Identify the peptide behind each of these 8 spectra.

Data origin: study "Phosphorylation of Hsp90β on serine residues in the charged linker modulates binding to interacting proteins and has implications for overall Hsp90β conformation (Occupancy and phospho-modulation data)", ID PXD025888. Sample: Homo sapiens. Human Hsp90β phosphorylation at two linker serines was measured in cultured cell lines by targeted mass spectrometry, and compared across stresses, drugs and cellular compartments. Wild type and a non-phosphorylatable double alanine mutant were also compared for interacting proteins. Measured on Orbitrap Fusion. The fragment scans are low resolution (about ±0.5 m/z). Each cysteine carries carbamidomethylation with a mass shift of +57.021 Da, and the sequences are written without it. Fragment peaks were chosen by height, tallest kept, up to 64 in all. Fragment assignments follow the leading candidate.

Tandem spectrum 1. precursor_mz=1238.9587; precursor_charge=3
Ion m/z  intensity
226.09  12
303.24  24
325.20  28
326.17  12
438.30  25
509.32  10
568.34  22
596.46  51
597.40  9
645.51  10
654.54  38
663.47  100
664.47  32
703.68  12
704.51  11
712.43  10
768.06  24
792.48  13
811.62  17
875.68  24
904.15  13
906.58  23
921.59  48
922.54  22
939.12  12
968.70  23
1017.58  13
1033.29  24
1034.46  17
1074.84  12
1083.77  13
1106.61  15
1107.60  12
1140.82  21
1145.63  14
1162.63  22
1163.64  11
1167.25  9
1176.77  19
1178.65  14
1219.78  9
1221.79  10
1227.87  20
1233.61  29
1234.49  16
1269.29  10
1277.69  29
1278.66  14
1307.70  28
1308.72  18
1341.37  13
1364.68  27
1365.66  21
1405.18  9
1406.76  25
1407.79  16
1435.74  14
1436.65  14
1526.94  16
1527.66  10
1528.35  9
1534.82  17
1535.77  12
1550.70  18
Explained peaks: y3 (325.20); y4 (438.30); y6 (663.47); y7 (792.48); y8 (906.58); y10 (1162.63); y11 (1277.69); y12 (1364.68); y13 (1435.74); y23(2+) (1269.29); b2 (303.24); b5 (596.46); b8 (921.59); b10 (1178.65); b11 (1307.70); b11(2+) (654.54); b12 (1406.76); b13 (1534.82); b13(2+) (768.06); b14(2+) (811.62); b15(2+) (875.68); b16(2+) (904.15); b17(2+) (968.70); b18(2+) (1033.29); b19(2+) (1083.77); b20(2+) (1140.82); b22(2+) (1219.78); b24(2+) (1341.37); b25(2+) (1405.18); b27(2+) (1526.94); y9-NH3 (1017.58); y10-NH3 (1145.63); b21-H2O(2+) (1167.25); y6-H2O or b11-H2O(2+) (645.51); b5+i (597.40); y6+i (664.47); b8+i (922.54); y10+i (1163.64); y11+i (1278.66); b11+i (1308.72); y12+i (1365.66); b12+i (1407.79); y13+i (1436.65); b13+i (1535.77)
Proposed peptides:
#1 R[Label:13C(6)15N(4)]K[Label:13C(6)15N(2)]PPVPLDWAEVQSQGEETNASDQQNEPQLGLK[Label:13C(6)15N(2)] - 99%
Neutral mass: 3713.854 Da; Order not shown by the fragments: R1-K2, P3-V5, P6-D8, W9-A10, P28-Q29, G31-K33

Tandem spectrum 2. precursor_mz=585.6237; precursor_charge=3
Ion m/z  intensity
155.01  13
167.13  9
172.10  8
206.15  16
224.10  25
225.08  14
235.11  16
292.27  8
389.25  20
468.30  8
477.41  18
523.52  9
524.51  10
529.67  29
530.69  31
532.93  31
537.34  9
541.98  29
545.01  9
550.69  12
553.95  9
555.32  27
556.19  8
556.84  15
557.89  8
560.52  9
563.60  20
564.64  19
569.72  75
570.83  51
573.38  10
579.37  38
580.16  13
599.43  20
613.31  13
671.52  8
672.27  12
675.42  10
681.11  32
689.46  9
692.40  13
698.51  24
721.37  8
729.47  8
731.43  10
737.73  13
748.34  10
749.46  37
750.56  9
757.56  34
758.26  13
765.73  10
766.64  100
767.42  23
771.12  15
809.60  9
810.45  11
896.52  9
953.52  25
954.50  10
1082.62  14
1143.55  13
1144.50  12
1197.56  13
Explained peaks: y1 (155.01); y2 (292.27); y3 (389.25); y4 (555.32); y5 (692.40); y6 (749.46); y7 (896.52); y8 (953.52); y8(2+) (477.41); y9 (1082.62); y9(2+) (541.98); y10 (1197.56); y10(2+) (599.43); y11(2+) (681.11); y12(2+) (737.73); y13(2+) (766.64); y14(3+) (556.84); b2 (224.10); y4-H2O (537.34); y6-H2O (731.43); y13-H2O(2+) (757.56); b2-H2O (206.15); y5-NH3 or b12-NH3(2+) (675.42); precursor-H2O(3+) (579.37); y4+i (556.19); y6+i (750.56); y8+i (954.50)
Proposed peptides:
#1 SK[Label:13C(6)15N(2)]GNYDEGFGHR[Label:13C(6)15N(4)]PHK[Label:13C(6)15N(2)] - 99%
Neutral mass: 1753.849 Da; Order not shown by the fragments: none

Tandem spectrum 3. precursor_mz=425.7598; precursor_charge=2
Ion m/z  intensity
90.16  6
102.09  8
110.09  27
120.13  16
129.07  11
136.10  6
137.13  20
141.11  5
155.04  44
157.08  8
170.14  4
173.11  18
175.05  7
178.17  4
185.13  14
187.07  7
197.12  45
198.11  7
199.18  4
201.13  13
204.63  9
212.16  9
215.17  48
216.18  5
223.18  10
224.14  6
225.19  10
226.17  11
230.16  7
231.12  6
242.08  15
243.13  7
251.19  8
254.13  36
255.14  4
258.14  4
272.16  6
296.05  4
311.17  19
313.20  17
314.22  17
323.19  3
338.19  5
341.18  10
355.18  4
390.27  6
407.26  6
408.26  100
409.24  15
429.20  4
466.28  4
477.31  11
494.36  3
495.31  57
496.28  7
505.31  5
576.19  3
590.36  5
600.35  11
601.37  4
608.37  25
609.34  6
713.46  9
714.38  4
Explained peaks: y1 (155.04); y2 (254.13); y3 (311.17); y4 (408.26); y4(2+) (204.63); y5 (495.31); y6 (608.37); b2 (243.13); y1-H2O (137.13); y4-H2O (390.27); y6-H2O (590.36); b2-H2O (225.19); b3-H2O (338.19); a1 (102.09); a2 (215.17); y4+i (409.24); y5+i (496.28); y6+i (609.34)
Proposed peptides:
#1 ELLSPGVK[Label:13C(6)15N(2)] - 99%
Neutral mass: 849.505 Da; Order not shown by the fragments: E1-L2

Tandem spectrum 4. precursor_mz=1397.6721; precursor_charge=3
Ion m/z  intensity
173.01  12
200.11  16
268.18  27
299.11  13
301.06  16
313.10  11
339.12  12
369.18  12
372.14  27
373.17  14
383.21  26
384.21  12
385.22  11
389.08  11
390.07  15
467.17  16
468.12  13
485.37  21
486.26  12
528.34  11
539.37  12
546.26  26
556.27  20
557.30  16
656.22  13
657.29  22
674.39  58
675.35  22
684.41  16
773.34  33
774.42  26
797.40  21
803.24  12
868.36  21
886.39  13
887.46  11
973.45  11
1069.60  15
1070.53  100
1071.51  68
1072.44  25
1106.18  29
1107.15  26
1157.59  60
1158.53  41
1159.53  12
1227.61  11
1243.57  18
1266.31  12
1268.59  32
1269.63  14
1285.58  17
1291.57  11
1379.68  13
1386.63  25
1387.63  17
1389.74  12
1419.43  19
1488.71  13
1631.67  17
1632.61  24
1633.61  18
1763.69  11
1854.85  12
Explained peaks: y2 (268.18); y3 (383.21); y4 (546.26); y5 (674.39); y6 (773.34); y7 (886.39); y8 (973.45); y9 (1070.53); y10 (1157.59); y11 (1285.58); y15 (1631.67); b2 (173.01); b3 (301.06); b4 (372.14); b5 (485.37); b6 (556.27); b7 (684.41); b8 (797.40); b9 (868.36); b13 (1291.57); y5-NH3 (657.29); y11-NH3 (1268.59); b5-H2O (467.17); b15-H2O (1488.71); y4-H2O or a6 (528.34); y12 or y26(2+) (1386.63); y5+i (675.35); y9+i (1071.51); y10+i (1158.53); y11-NH3+i (1269.63)
Proposed peptides:
#1 TAQALAQLAAQHSQSGSTTTSSWDMGSTTQSPSLVQYDLK[Label:13C(6)15N(2)] - 99%
Neutral mass: 4189.994 Da; Order not shown by the fragments: T1-A2, A10-S13, Q14-M25, G26-T29, L39-K40

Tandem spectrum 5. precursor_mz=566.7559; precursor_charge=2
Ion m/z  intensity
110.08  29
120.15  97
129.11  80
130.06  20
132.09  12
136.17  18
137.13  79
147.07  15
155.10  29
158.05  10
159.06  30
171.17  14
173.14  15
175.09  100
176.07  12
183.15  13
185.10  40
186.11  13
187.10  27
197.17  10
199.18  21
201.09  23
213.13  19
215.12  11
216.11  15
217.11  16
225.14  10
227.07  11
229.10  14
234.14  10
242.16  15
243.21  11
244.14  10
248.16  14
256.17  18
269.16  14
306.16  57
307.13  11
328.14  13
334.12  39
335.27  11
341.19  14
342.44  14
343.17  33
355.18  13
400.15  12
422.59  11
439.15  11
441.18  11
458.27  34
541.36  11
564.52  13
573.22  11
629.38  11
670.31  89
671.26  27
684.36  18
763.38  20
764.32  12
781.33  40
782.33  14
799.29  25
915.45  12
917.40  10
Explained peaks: y1 (155.10); y2 (256.17); y3 (343.17); y4 (458.27); y5 (573.22); y6 (670.31); y7 (799.29); y7(2+) (400.15); b2 (334.12); y1-H2O (137.13); y4-NH3 (441.18); a2 (306.16); imm(W) (159.06); y6+i (671.26)
Proposed peptides:
#1 FWEPDDSTK[Label:13C(6)15N(2)] - 99%
Neutral mass: 1131.497 Da; Order not shown by the fragments: F1-W2

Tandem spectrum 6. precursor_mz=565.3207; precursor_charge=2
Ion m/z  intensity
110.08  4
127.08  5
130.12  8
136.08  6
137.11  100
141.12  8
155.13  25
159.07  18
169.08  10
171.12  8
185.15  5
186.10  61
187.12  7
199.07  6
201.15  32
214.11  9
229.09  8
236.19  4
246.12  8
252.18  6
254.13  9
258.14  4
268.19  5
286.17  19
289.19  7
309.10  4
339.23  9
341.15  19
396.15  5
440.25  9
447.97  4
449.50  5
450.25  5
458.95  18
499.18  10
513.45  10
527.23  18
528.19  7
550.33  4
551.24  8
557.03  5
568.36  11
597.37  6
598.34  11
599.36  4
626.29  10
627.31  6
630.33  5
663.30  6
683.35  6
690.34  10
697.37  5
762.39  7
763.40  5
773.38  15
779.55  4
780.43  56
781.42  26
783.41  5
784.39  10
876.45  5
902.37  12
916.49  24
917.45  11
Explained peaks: y1 (155.13); y2 (254.13); y3 (440.25); y4 (568.36); y5 (683.35); y6 (780.43); y7 (916.49); y7(2+) (458.95); b2 (214.11); b6 (690.34); b7 (876.45); y1-H2O (137.11); y2-H2O (236.19); y4-H2O (550.33); y4-NH3 (551.24); y6-H2O (762.39); a2 (186.10); imm(W) (159.07); y6+i (781.42); y7+i (917.45)
Proposed peptides:
#1 NVK[Label:13C(6)15N(2)]PDQWVK[Label:13C(6)15N(2)] - 99%
Neutral mass: 1128.627 Da; Order not shown by the fragments: N1-V2

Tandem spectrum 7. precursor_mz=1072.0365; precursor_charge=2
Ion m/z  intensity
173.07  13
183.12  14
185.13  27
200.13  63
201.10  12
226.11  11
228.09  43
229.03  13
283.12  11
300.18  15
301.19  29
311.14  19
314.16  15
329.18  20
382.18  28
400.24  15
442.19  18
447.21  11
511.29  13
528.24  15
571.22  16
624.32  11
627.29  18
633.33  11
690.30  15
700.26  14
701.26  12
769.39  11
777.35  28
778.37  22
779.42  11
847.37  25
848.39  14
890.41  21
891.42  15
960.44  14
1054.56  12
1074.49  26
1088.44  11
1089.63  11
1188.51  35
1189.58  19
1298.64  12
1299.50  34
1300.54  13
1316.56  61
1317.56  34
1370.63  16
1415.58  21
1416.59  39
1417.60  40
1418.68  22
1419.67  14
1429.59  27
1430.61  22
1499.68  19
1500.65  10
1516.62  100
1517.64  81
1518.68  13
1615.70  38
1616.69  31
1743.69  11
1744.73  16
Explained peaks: y1 (185.13); y2 (314.16); y3 (442.19); y4 (571.22); y5 (700.26); y6 (847.37); y7 (960.44); y8 (1074.49); y9 (1188.51); y10 (1316.56); y11 (1429.59); y12 (1516.62); y13 (1615.70); y14 (1743.69); b2 (228.09); b3 (329.18); b4 (400.24); b5 (528.24); b6 (627.29); y10-H2O (1298.64); y10-NH3 (1299.50); y12-NH3 (1499.68); b3-H2O (311.14); b4-H2O (382.18); b5-NH3 (511.29); a2 (200.13); a3 (301.19); y6+i (848.39); y9+i (1189.58); y10-NH3+i (1300.54); y10+i (1317.56); y11+i (1430.61); y12-NH3+i (1500.65); y12+i (1517.64); y13+i (1616.69)
Proposed peptides:
#1 NITAQVSIQNNLFEEQER[Label:13C(6)15N(4)] - 99%
Neutral mass: 2142.058 Da; Order not shown by the fragments: N1-I2

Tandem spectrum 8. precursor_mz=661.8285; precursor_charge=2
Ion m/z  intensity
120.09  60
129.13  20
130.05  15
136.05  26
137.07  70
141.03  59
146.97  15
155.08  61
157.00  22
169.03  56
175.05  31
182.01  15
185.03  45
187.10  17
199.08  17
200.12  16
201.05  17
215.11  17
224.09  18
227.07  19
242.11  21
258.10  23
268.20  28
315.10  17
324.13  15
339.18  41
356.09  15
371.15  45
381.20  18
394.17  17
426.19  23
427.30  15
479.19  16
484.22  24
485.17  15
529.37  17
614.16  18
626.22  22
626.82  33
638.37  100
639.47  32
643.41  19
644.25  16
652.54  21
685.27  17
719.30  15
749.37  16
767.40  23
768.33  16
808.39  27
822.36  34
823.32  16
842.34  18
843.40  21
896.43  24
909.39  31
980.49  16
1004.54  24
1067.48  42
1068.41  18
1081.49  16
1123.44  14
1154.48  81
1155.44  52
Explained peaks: y1 (155.08); y2 (268.20); y3 (381.20); y5 (638.37); y6 (767.40); y7 (896.43); y9 (1067.48); y10 (1154.48); y11(2+) (626.22); b2 (169.03); b7 (685.27); y1-H2O (137.07); y6-H2O (749.37); a2 (141.03); y5+i (639.47); y9+i (1068.41); y10+i (1155.44)
Proposed peptides:
#1 APSGNEEPCLLK[Label:13C(6)15N(2)] - 99%
Neutral mass: 1321.642 Da; Order not shown by the fragments: G4-N5, P8-C9